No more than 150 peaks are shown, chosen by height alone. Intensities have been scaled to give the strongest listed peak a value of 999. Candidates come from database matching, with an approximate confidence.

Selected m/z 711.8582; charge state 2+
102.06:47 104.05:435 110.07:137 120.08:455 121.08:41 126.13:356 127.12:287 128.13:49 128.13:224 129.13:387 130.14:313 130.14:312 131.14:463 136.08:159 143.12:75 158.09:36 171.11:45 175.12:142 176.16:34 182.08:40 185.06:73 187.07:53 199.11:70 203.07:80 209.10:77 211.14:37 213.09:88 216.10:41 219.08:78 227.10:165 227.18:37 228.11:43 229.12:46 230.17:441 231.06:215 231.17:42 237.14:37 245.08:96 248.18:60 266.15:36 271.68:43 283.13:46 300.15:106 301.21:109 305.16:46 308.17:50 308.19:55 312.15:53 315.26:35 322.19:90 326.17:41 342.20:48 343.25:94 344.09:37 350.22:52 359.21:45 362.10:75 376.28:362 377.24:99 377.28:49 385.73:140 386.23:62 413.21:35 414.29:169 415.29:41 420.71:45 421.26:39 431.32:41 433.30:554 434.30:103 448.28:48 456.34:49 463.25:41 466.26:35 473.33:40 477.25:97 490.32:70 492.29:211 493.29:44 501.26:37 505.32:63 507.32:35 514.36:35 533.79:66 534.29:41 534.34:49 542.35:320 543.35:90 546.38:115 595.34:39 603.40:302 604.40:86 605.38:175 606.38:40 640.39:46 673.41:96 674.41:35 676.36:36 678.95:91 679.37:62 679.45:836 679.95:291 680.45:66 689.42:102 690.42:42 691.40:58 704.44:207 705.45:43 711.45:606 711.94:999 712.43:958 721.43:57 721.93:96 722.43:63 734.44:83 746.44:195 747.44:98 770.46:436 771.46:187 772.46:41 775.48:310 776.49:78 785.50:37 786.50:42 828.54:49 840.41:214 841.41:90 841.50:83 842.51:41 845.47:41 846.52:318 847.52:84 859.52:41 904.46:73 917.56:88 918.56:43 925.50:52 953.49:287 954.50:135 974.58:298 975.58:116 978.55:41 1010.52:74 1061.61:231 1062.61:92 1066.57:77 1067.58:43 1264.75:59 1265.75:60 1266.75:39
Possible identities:
- DDMSGAAAVLGLFR	high
Mods: none
Monoisotopic mass: 1421.6973 Da
Precursor error: +3.2 ppm
Intensity explained: 33%
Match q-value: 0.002
Protein match: Probable cytosol aminopeptidase (pepA, A0ABX6NJZ2)
Location: 319-332
Stretches of unproven order: G11-L12
Fragment ions: 175.12 y_1, 322.19 y_2, 492.29 y_4, 605.38 y_5, 704.44 y_6, 775.48 y_7, 846.52 y_8, 917.56 y_9, 974.58 y_10, 1061.61 y_11, 231.06 b_2, 362.10 b_3, 158.09 y_1-17, 305.16 y_2-17, 344.09 b_3-18, 203.07 a_2, 216.10 internal-SGA, 104.05 imm(M), 120.08 imm(F), 126.13 reporter ion, 127.12 reporter ion, 128.13 reporter ion, 128.13 reporter ion, 129.13 reporter ion, 130.14 reporter ion, 130.14 reporter ion, 131.14 reporter ion, 121.08 imm(F)+i, 493.29 y_4+i, 606.38 y_5+i, 705.45 y_6+i, 776.49 y_7+i, 847.52 y_8+i, 918.56 y_9+i, 975.58 y_10+i, 1062.61 y_11+i

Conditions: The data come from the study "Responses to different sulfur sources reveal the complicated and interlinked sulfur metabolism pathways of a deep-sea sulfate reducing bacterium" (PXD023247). The sample material stems from Oceanidesulfovibrio marinus. Digestion was done with trypsin. Recorded with HCD fragmentation (instrument: Q Exactive Plus).